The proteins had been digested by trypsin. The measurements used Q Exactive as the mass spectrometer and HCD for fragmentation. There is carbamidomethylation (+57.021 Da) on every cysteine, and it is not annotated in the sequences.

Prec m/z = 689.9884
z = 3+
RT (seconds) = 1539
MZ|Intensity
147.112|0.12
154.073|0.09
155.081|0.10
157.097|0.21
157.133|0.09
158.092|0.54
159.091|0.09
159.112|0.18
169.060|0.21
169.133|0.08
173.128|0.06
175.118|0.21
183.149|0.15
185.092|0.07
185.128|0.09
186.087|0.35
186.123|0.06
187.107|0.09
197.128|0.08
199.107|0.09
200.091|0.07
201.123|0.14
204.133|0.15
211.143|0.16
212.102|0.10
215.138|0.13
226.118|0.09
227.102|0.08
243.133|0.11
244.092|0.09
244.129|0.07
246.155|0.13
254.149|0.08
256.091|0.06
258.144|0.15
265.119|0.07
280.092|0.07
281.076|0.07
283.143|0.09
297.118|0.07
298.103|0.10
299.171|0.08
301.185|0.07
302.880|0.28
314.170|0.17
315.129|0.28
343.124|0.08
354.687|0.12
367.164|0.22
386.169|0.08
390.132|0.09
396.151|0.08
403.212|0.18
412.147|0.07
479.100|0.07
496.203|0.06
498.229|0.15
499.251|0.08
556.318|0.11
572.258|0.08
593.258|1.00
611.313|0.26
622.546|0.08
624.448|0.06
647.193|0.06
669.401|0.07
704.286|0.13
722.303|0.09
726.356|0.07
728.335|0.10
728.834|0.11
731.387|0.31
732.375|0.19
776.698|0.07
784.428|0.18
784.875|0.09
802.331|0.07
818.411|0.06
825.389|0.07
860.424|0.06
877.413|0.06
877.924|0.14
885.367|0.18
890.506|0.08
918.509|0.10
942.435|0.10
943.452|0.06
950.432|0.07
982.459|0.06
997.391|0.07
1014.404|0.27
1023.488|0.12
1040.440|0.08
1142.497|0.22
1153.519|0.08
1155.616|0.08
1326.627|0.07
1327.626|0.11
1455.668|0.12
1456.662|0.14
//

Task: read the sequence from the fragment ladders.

Converting the precursor at m/z 689.9884 (3+) to neutral mass gives 2066.943 Da.

For the y series, read from the C-terminus and start from water plus a proton (19.018):
y1 147.112: +128.094 = K
y2 204.133: +57.021 = G
y3 367.164: +163.031 = M(+31.99)
y4 496.203: +129.039 = E
y5 593.258: +97.055 = P
y6 722.303: +129.045 = E
y7 885.367: +163.064 = Y
y8 1014.404: +129.037 = E
y9 1142.497: +128.093 = K
y11 1326.627: +184.130 = a gap that may be A + L/I (this step gives no order)
y12 1455.668: +129.041 = E
Subtracting the last y ion from MH+: 612.28 = residues left unassigned

b-ion series, N-terminus onward, starting at 1.007 (a proton):
b2 186.087: +185.080 = a gap that may be A + N, or G + Q (this step gives no order)
b3 315.129: +129.042 = E

The complement of y 1455.668 lies 298.16 from b 315.129: residues left unassigned

These singly charged ions give only part of the sequence: <gap 185.080>E<gap 298.16>E<gap 184.130>KEYEPEM(+31.99)GK.

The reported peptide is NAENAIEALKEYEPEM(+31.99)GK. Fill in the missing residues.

NA weighs 185.080, for the gap of 185.080.
NAI weighs 298.164, for the gap of 298.16.
AL weighs 184.121, for the gap of 184.130.
Peptide mass: 2066.947 Da (calculated).

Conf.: 90%
Peak labels: y1 = 147.11 | a2 = 158.09 | b2-17 = 169.06 | b2 = 186.09 | y2-18 = 186.12 | y2-17 = 187.11 | y2 = 204.13 | b3-18 = 297.12 | b3-17 = 298.10 | internal NAI = 299.17 | internal AIE = 314.17 | b3 = 315.13 | y3 = 367.16 | internal AENA = 386.17 | internal PEM(+31.99) = 390.13 | b4-17 = 412.15 | y4 = 496.20 | y5 = 593.26 | y6-18 = 704.29 | y6 = 722.30 | y12(2+) = 728.34 | y12(2+) isotope = 728.83 | y13(2+) = 784.88 | y15(2+) = 877.41 | y7 = 885.37 | y8 = 1014.40 | y9 = 1142.50 | y11 = 1326.63 | y12 = 1455.67 | y12 isotope = 1456.66